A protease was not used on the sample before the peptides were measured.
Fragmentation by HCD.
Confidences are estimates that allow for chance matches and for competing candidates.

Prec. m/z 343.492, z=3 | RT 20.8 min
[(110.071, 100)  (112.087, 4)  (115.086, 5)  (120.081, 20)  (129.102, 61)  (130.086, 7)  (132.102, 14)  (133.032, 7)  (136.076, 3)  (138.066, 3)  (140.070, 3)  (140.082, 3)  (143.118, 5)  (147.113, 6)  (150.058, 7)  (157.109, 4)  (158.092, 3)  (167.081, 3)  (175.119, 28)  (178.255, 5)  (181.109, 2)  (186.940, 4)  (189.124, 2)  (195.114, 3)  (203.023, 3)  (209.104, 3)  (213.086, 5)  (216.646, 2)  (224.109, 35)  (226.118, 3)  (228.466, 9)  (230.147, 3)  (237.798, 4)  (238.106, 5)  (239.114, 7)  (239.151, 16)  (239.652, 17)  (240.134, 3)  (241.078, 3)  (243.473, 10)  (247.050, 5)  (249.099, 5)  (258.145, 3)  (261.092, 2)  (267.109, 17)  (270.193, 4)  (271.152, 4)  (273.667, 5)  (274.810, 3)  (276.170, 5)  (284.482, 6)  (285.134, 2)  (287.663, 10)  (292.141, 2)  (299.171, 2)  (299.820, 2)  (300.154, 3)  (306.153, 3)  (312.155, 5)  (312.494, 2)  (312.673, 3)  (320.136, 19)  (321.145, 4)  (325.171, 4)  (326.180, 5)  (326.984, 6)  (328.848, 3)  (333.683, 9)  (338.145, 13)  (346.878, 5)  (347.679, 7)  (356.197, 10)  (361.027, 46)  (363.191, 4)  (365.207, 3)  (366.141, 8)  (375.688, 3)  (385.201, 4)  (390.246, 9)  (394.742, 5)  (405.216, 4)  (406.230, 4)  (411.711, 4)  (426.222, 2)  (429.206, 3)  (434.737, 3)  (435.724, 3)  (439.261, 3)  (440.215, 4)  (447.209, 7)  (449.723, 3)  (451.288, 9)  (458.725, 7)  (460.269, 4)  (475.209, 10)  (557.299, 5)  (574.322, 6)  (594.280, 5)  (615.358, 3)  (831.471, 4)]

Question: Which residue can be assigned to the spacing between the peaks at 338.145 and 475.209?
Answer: For a gap of 137.064, the match is histidine (H), with residue mass 137.059.

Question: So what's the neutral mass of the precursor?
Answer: 1027.454 Da, from (m/z − 1.00728) × 3.

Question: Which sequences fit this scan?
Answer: HEAHFKEM (very strong)

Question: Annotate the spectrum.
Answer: 150.058 is y(1); 267.109 is b(2); 338.145 is b(3); 475.209 is b(4); 238.106 is b(4)++; 375.688 is b(6)++; 261.092 is y(2)-H2O; 249.099 is b(2)-H2O; 320.136 is b(3)-H2O; 239.114 is a(2); 447.209 is a(4); 405.216 is internal FKE; 110.071 is H immonium; 120.081 is F immonium